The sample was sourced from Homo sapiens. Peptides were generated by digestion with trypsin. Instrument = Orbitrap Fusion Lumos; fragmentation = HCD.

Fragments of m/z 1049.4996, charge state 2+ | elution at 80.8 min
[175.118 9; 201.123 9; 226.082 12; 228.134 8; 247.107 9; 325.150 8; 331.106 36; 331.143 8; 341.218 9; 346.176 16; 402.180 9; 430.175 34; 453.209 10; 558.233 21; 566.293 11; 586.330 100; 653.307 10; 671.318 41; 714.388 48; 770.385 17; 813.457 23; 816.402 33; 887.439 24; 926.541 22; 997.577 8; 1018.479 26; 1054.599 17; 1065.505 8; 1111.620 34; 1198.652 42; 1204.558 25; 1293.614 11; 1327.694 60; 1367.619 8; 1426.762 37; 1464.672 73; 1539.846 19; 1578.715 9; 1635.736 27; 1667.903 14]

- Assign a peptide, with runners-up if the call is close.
  YTVVGNPYWMAPEMINGR
Certainty: very strong
Not ruled out: -

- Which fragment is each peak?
  1464.67 [y12], 816.40 [y7], 1635.74 [y14], 1018.48 [y9], 1204.56 [y10], 887.44 [y8], 346.18 [b3-H2O], 1578.72 [y13], 247.11 [b2-H2O], 175.12 [y1], 1367.62 [y11]